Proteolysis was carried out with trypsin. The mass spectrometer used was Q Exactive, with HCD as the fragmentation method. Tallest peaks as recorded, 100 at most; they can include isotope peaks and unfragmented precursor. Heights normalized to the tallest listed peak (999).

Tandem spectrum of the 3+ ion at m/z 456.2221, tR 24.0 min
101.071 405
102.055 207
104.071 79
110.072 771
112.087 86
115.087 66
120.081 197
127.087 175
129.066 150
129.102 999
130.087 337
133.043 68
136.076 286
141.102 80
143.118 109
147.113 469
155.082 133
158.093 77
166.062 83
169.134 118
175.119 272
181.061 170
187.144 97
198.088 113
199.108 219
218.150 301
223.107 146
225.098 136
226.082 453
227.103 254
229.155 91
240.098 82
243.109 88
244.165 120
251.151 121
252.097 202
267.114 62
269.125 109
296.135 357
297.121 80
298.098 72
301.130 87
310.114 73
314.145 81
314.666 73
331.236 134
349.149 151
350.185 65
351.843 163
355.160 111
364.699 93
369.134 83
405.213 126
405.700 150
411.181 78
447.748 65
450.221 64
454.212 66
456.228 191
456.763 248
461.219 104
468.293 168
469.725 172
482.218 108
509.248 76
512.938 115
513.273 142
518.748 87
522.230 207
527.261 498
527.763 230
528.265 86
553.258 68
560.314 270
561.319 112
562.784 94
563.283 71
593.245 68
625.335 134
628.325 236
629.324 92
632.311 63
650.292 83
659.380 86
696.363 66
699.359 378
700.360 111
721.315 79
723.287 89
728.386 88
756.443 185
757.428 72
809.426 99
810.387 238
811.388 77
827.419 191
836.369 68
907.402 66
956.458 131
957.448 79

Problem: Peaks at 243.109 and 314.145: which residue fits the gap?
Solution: The peaks are 71.036 apart, matching alanine (A) with residue mass 71.037.

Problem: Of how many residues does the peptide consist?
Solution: 12 residues long.

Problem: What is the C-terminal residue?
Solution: K, lysine.

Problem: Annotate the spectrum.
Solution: 147.113: y1 +K, 218.150: y2 +A, 331.236: y3 +L, 468.293: y4 +H, 628.325: y5 +C(+57.02), 314.666: y5++, 699.359: y6 +A, 350.185: y6++, 827.419: y7 +Q, 956.458: y8 +E, 527.261: y9++ +P, 351.843: y9+++, 562.784: y10++ +A, 243.109: b2 +QN, 314.145: b3 +A, 129.102: y1-H2O, 130.087: y1-NH3, 810.387: y7-NH3, 405.700: y7-NH3++, 469.725: y8-H2O++, 518.748: y9-NH3++, 225.098: b2-H2O, 226.082: b2-NH3, 296.135: b3-H2O, 297.121: b3-NH3, 522.230: b5-H2O, 650.292: b6-H2O, 101.071: a1, 450.221: precursor-H2O+++, 199.108: PE-CO internal, 227.103: PE internal, 251.151: HL internal, 298.098: C(+57.02)H internal, 355.160: PEQ internal, 369.134: AC(+57.02)H internal, 411.181: C(+57.02)HL internal, 482.218: AC(+57.02)HL internal, 723.287: PEQAC(+57.02)H internal, 102.055: imm. E, 110.072: imm. H, 133.043: imm. C(cam), 527.763: y9++ 13C, 528.265: y9++ 13C2, 563.283: y10++ 13C, 629.324: y5 13C, 700.360: y6 13C, 811.388: y7-NH3 13C

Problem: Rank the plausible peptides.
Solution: QNAPEQAC(+57.02)HLAK
How sure: almost certain, 99%